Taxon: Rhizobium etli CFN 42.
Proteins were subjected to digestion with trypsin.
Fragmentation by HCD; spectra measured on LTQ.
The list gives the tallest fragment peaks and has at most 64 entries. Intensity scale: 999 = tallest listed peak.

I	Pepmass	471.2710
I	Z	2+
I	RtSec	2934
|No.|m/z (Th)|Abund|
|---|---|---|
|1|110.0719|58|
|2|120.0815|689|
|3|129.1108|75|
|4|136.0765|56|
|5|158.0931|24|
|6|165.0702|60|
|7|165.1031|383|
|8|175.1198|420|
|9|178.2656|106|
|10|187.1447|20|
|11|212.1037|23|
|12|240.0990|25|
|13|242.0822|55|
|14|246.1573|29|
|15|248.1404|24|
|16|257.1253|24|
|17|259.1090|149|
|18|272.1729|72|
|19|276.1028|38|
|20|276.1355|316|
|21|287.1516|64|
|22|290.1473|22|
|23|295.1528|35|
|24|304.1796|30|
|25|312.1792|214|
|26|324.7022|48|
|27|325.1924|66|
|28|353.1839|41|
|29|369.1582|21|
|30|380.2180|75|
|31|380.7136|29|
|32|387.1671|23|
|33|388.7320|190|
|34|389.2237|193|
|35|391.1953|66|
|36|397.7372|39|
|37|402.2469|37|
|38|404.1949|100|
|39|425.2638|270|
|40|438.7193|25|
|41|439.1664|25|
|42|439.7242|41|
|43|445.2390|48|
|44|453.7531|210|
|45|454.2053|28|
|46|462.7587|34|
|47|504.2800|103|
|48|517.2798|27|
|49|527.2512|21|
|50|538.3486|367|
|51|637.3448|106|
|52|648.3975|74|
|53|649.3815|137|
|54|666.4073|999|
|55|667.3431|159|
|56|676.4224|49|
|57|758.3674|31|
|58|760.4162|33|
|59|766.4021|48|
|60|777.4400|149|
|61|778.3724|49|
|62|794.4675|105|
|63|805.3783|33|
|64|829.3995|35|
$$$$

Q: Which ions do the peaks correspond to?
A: y1 +R (175.12) | y2 +H (312.18) | y3 +L (425.26) | y4 +L (538.35) | y5 +Q (666.41) | y6 +Q (794.47) | y6^2+ (397.74) | b2 +FQ (276.14) | b3 +Q (404.19) | b4 +L (517.28) | y1-17 (158.09) | y2-17 (295.15) | y5-17 (649.38) | y5-17^2+ (325.19) | y6-17 (777.44) | y6-17^2+ (389.22) | b2-17 (259.11) | b3-17 (387.17) | a2 (248.14) | precursor-17^2+ (462.76) | int(QQ) (257.13) | H immonium (110.07) | F immonium (120.08)

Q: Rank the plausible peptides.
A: FQQLLHR, 99%

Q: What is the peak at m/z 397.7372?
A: What appears at m/z 397.7372 is y6^2+, namely the last 6 residues (QQLLHR), charge 2+.

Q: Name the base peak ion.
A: The m/z 666.4073 peak is y5, meaning the last 5 residues (QLLHR), charge 1+.